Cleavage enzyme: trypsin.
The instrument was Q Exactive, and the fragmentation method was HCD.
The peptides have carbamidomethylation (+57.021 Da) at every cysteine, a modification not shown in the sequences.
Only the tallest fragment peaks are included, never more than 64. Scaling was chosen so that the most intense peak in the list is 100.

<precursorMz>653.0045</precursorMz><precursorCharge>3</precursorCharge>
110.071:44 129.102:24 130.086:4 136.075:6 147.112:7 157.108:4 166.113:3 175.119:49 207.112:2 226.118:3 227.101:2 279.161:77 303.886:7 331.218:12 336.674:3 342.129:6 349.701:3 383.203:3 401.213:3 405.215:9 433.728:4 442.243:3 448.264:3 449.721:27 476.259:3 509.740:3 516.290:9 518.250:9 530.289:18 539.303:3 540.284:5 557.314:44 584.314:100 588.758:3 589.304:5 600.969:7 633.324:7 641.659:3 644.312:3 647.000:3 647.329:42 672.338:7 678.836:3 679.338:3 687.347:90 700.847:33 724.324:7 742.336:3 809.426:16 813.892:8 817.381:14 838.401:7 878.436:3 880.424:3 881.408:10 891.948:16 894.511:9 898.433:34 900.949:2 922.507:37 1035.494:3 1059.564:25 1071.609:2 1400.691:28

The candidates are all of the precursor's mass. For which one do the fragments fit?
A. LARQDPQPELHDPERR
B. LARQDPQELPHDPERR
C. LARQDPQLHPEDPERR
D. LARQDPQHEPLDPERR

Answer: C

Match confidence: 99%
Assignments:
b5	584.314
y11^2+	687.347
y4^2+	279.161
y1	175.119
y4	557.314
imm H	110.071
prec-17^3+	647.329
b8	922.507
y7	898.433
b12^2+	700.847
b12	1400.691
y7^2+	449.721
b9	1059.564
b9^2+	530.289
b15^2+	891.948
b7	809.426
y2	331.218
y7-17	881.408
b7^2+	405.215
a8	894.511
y8^2+	518.250
b14^2+	813.892
internal-PEDPER	724.324
y5	672.338
internal-PED	342.129
y4-17	540.284
y1-18	157.108
internal-PQLH	476.259
internal-PER	383.203
prec-18^3+	647.000
y5^2+	336.674
internal-PQ	226.118
y8-17^2+	509.740
y4-18	539.303
y11-17^2+ iso1	679.338
y8	1035.494
y2^2+	166.113
y11-17^2+	678.836
y7-18	880.424
internal-PE	227.101